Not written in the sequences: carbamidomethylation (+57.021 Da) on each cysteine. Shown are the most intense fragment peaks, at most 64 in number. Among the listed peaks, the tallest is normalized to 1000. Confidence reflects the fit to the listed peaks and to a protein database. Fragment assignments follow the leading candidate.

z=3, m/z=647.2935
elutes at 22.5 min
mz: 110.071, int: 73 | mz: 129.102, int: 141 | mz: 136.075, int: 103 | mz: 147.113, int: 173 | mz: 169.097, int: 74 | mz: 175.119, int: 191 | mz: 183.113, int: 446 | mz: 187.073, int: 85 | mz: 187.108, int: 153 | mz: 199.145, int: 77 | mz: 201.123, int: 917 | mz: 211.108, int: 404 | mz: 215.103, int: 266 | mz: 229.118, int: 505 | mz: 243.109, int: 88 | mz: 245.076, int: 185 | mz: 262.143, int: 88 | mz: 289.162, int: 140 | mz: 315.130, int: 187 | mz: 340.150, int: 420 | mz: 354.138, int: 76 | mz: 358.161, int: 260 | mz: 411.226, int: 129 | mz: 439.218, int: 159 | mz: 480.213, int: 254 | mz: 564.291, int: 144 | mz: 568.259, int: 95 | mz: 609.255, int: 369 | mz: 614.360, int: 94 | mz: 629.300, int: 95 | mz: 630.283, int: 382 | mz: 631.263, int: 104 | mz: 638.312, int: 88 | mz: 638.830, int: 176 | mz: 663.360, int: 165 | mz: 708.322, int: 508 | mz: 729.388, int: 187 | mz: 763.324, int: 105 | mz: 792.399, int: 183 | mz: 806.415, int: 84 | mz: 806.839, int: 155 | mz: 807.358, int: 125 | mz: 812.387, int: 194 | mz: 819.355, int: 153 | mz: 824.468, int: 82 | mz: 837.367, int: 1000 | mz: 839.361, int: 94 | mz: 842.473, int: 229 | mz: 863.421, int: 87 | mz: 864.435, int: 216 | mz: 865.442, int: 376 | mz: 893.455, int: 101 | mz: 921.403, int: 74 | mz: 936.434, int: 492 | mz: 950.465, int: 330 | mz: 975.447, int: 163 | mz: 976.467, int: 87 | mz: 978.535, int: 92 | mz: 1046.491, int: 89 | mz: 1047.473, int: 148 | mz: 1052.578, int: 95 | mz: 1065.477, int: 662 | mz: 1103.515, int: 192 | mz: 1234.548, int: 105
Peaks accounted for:
147.113,y(1) +K
812.387,y(7)
975.447,y(8) +Y
1046.491,y(9) +A
1103.515,y(10) +G
1234.548,y(11) +M
763.324,y(14)^2+ +GSM[Oxidation]
806.839,y(15)^2+ +S
215.103,b(2) +VD
129.102,y(1)-18
187.108,a(2)
110.071,immonium H
136.075,immonium Y
Possible sequences:
  VDLSGSM[Oxidation]MGAYGDEHNIK	favoured, 75%
  VDLSGSMM[Oxidation]GAYGDEHNIK	outside chance, 10%
Neutral mass: 1938.859 Da
Likely co-fragmented peptide: EVEVEVESMDK (2+), giving b(2) 229.118, b(3) 358.161, y(4) 480.213, y(5) 609.255, y(6) 708.322, y(7) 837.367, y(8) 936.434, y(9) 1065.477

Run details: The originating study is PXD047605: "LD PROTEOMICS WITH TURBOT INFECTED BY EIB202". The origin of the sample is Scophthalmus maximus. Cleaved with trypsin. Instrument used: Q Exactive HF. Fragmentation used: HCD.